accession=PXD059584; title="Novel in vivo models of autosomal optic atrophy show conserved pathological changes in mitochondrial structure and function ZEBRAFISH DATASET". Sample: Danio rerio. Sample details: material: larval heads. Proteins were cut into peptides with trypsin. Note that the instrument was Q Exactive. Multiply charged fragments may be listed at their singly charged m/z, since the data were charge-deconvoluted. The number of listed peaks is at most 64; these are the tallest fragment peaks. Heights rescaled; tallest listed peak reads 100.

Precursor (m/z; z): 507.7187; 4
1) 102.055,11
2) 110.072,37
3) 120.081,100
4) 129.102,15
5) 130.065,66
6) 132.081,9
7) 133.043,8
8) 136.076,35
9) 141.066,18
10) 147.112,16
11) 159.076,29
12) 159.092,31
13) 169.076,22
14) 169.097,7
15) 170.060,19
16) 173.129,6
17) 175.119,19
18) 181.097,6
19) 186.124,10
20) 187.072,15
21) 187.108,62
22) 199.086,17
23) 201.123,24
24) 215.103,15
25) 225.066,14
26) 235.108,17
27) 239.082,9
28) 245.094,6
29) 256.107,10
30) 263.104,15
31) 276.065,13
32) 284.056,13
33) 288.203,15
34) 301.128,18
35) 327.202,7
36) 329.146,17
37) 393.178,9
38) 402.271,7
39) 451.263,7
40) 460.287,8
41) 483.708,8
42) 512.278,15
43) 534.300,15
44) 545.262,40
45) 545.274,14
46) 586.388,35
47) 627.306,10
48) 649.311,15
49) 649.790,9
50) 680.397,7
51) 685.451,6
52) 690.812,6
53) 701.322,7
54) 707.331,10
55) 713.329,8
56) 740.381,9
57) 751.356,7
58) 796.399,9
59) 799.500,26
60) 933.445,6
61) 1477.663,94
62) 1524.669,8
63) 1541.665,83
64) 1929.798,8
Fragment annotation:
* 120.081 = Imm-F
* 1477.663 = y11-CH4SO
* 1541.665 = y11
* 110.072 = Imm-H
* 136.076 = Imm-Y
* 159.092 = Imm-W
* 175.119 = y1
* 301.128 = b2
* 534.300 = y4-CH4SO
* 288.203 = y2
* 102.055 = Imm-E
* 796.399 = y6-CH4SO
* 713.329 = y5
* 451.263 = y3
Match: NWGEPM[Oxidation]HYHFDM[Oxidation]YIR [90%]
Calculated mass: 2026.8454 Da
Intensity explained: 39%
Backbone bonds with an ion: 6 of 14
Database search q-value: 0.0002